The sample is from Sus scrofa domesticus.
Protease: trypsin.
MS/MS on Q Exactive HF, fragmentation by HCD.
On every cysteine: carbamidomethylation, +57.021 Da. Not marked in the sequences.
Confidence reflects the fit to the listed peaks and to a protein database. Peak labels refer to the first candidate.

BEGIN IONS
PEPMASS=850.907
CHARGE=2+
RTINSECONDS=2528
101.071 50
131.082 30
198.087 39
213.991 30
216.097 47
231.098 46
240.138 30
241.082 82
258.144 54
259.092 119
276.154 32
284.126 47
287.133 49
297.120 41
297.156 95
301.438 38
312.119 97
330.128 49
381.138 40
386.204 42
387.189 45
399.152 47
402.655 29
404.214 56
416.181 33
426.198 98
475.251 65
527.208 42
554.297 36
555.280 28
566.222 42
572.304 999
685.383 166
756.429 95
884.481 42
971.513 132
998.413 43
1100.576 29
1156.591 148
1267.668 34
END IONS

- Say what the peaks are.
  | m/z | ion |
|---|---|
| 101.071 | imm(Q) |
| 198.087 | int SQ-18 |
| 216.097 | int SQ |
| 231.098 | a2 |
| 241.082 | b2-18 |
| 258.144 | y2-18 |
| 259.092 | b2 |
| 276.154 | y2 |
| 287.133 | int ASQ |
| 297.156 | int PAQ |
| 312.119 | b3-18 |
| 330.128 | b3 |
| 386.204 | y3-18 |
| 387.189 | y3-17 |
| 399.152 | b4-18 |
| 404.214 | y3 |
| 426.198 | int PAQE |
| 475.251 | y4 |
| 527.208 | b5-18 |
| 554.297 | y5-18 |
| 555.280 | y5-17 |
| 572.304 | y5 |
| 685.383 | y6 |
| 756.429 | y7 |
| 884.481 | y8 |
| 971.513 | y9 |
| 998.413 | b10-18 |
| 1156.591 | y11 |

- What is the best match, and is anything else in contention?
  EEASQGQSQALPAQEK - high, 99%

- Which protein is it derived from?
  Apolipoprotein A-IV (APOA4, O46409), residues 360 to 375 (other genes whose proteins hold it: 1).

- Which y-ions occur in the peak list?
  y2, y3, y4, y5, y6, y7, y8, y9 and y11.

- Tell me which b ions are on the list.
  b2 and b3.